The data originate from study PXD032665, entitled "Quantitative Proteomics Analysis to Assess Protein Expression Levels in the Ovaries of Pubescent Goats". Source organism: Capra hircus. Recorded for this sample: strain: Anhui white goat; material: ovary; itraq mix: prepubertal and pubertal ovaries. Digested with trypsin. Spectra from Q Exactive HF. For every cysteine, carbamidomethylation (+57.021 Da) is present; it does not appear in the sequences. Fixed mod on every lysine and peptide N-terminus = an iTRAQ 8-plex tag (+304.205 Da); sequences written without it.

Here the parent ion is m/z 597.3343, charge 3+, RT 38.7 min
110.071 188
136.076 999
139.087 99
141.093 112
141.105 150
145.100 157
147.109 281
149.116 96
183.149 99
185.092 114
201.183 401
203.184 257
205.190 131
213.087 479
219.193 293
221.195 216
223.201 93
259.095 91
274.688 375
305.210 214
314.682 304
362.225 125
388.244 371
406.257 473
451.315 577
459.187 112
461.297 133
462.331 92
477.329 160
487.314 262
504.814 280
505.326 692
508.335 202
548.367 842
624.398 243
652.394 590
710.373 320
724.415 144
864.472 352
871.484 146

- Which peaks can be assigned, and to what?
  imm. Y 136.076
PD-28 internal 185.092
PD internal 213.087
y2(2+) 274.688
tag ion 305.210
b1 406.257
y1 451.315
a2 477.329
b2-18 487.314
b2 505.326
y2 548.367
a3 624.398
b3 652.394
b5 864.472

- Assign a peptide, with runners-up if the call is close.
  1. TVFPDYTNPK (prob. 0.99)

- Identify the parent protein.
  P-type domain-containing protein (A0A8C2RH21), residues 441 to 450 (shared; other genes: 10).

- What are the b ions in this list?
  b1, b2, b3 and b5.

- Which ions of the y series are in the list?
  y1 and y2.